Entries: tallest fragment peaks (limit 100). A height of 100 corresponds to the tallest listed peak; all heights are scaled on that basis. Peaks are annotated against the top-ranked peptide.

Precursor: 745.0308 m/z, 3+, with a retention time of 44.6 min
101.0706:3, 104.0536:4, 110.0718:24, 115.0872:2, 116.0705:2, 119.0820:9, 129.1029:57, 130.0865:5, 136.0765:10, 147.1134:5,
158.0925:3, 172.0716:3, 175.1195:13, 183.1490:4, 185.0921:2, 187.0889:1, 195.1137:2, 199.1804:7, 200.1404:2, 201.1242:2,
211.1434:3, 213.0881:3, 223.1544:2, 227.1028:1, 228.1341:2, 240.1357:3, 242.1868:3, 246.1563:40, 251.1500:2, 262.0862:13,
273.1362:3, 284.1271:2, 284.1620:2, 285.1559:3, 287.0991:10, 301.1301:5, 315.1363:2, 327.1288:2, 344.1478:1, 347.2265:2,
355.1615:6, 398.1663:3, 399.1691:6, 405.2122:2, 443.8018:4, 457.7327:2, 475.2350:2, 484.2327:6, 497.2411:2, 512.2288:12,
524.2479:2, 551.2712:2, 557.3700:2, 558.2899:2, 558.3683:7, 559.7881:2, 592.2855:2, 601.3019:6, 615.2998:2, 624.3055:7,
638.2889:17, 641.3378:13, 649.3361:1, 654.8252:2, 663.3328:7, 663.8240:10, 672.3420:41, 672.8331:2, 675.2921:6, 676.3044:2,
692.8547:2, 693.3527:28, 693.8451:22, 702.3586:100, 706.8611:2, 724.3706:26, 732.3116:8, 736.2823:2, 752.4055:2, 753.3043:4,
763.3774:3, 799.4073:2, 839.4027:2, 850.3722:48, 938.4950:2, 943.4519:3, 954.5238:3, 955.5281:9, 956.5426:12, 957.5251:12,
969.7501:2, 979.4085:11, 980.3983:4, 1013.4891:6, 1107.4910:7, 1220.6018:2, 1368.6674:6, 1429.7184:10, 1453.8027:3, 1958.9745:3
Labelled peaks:
imm H	110.0718
imm Y	136.0765
y1-17	158.0925
y1	175.1195
y2	246.1563
b2	262.0862
int. PDN	327.1288
a4	484.2327
b4	512.2288
y4	524.2479
y5	638.2889
b5	675.2921
y12-18^2	693.8451
b6	732.3116
y6-17	736.2823
y7	850.3722
y8	979.4085
b9	1013.4891
y9	1107.4910
y10	1220.6018
Match: TC[+57.0215]IHYGPIALKEPDNYDAR (confidence 0.99)
Molecular formula: C98H149N27O31S; Share of listed intensity explained: 32%; Protein: Alcohol dehydrogenase iron-type/glycerol dehydrogenase GldA domain-containing protein (HMPREF9195_02382, A0AA87TDX6); Measured neutral mass: 2232.071 Da; Residues whose order the peaks leave open: T1-C2, I3-H4, P7-A9, P13-D14, Y16-D17

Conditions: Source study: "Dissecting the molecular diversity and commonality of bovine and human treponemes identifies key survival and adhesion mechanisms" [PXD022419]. Protein cleavage by trypsin. Source instrument: Q Exactive.